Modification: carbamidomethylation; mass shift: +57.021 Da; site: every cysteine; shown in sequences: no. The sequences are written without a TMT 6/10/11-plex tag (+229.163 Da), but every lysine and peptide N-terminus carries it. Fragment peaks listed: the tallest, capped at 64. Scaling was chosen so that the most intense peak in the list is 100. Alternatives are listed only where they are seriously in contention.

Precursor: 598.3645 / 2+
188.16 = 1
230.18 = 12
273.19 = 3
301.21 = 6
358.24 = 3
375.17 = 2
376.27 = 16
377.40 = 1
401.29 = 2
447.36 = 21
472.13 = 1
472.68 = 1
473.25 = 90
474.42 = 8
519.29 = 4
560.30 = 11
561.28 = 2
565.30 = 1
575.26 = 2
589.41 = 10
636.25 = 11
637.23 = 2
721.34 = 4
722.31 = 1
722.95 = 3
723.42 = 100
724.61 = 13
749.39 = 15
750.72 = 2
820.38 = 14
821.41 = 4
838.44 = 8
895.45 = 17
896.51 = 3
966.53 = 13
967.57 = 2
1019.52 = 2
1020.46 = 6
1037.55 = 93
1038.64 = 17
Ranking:
* AGDYIAK 99%
Mods: only the fixed ones | Elemental formula: C49[13C]8H92N10[15N]2O15 | Monoisotopic mass: 1194.7014 Da | Bonds covered: 6 of 6 | Protein: Ribose import binding protein RbsB (rbsB, P02925) | Organism: Escherichia coli | Neutral mass: 1194.714 Da | Peptide ends: one end was not made by the enzyme | Order not shown by the fragments: none
Fragment assignments: 273.19 -> a1 | 301.21 -> b1 | 376.27 -> y1 | 377.40 -> y1 iso1 | 447.36 -> y2 | 473.25 -> b3 | 474.42 -> b3 iso1 | 560.30 -> y3 | 561.28 -> y3 iso1 | 589.41 -> precursor-H2O²⁺ | 636.25 -> b4 | 637.23 -> b4 iso1 | 721.34 -> a5 | 723.42 -> y4 | 724.61 -> y4 iso1 | 749.39 -> b5 | 820.38 -> b6 | 838.44 -> y5 | 895.45 -> y6 | 896.51 -> y6 iso1

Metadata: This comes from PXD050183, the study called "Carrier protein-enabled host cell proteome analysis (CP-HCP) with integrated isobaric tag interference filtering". Sample species: Escherichia coli. Conditions of this sample: strain: DH5-alpha; material: cell lysate digest; medium: LB broth. Protease for the digest: trypsin. Instrument and fragmentation method: Orbitrap Fusion, CID. Fragment tolerance: 0.5 m/z.